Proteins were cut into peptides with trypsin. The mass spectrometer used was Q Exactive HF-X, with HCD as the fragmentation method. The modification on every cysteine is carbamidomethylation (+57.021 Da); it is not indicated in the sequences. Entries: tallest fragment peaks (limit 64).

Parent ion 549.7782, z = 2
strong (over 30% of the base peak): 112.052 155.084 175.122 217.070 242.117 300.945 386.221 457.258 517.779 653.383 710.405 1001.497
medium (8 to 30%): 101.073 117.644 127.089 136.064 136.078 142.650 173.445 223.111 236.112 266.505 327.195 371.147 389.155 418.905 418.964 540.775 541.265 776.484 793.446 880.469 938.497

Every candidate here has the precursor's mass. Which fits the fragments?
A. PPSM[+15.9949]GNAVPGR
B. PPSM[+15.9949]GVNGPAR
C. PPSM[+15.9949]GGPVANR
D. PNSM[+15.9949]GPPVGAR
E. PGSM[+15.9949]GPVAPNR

E

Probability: 99%
Annotated peaks: y7 (710.405); y4 (457.258); y3 (386.221); y6 (653.383); precursor-CH4SO++ (517.779); b2 (155.084); y1 (175.122); b3 (242.117); y10 (1001.497); precursor-NH3++ (541.265); b4 (389.155); precursor-H2O++ (540.775); y8-CH4SO (793.446); y6++ (327.195); b4-H2O (371.147); a2 (127.089)